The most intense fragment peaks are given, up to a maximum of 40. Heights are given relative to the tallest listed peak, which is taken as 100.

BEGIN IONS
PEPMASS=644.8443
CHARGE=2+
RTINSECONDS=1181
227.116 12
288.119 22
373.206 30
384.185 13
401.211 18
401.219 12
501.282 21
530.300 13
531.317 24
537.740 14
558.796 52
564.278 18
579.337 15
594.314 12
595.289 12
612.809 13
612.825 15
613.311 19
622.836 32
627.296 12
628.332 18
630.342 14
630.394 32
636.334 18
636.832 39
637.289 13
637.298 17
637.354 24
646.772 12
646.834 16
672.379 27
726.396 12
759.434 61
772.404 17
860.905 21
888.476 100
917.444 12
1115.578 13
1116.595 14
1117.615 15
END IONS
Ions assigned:
531.317  y4
630.394  y5
759.434  y6
888.476  y7
501.282  y8^2
1116.595  y9
558.796  y9^2
594.314  y10^2
288.119  b3
636.334  parent-17^2
Interpretation: TADIEEVEKVR
How sure: 90%
Other possibilities: none close
PTMs: none
Formula: C54H93N15O21
Intensity explained: 41%
Neutral mass: 1287.674 Da
Stretches of unproven order: E8-R11

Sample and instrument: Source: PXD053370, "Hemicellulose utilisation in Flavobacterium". Sampled organism(s): Flavobacterium sp. F52. The sample: strain: DSM2064 (UW101); material: whole cells; medium: minimal A medium with glucose. Proteolysis was carried out with trypsin. Note that the instrument was Orbitrap Fusion.